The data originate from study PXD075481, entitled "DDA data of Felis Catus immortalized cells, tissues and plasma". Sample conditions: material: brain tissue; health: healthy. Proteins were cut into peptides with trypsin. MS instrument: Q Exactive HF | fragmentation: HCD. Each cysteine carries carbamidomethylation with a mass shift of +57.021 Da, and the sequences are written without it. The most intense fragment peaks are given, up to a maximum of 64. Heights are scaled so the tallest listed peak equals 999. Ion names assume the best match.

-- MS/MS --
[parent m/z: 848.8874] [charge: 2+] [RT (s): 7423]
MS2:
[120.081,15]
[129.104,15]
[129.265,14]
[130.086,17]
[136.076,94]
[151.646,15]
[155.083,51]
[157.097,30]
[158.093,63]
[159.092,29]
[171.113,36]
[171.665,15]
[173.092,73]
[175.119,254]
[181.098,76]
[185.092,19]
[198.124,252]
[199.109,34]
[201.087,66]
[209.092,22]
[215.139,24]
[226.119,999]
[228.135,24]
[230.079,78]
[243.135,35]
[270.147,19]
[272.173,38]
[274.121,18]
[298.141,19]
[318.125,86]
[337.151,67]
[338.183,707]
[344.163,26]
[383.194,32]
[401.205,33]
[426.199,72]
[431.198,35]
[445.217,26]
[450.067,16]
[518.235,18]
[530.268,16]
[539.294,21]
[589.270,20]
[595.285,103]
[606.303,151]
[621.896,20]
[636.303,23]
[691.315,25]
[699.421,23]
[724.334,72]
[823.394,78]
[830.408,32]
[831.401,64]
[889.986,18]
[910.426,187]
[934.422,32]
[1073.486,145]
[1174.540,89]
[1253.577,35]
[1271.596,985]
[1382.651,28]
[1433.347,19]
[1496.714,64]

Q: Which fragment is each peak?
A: 175.12 y1+ | 338.18 y2+ | 595.29 y5+ | 724.33 y6+ | 823.39 y7+ | 910.43 y8+ | 1073.49 y9+ | 1174.54 y10+ | 1271.60 y11+ | 636.30 y11++ | 1496.71 y13+ | 201.09 b2+ | 298.14 b3+ | 426.20 b4+ | 158.09 y1-NH3+ | 1253.58 y11-H2O+ | 691.32 y12-H2O++ | 173.09 a2+ | 270.15 a3+ | 171.11 internal PT-CO | 181.10 internal PT-H2O | 198.12 internal PQ-CO | 199.11 internal PT | 226.12 internal PQ | 136.08 immonium Y

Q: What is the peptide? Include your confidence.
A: AEPQPTYSVEAADYR (0.99)

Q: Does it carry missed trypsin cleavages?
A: Zero missed sites.

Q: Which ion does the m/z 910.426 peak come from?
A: The ion y8+ gives the peak at m/z 910.426; it corresponds to the last 8 residues (SVEAADYR), charge 1+.

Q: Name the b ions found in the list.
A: b2, b3 and b4.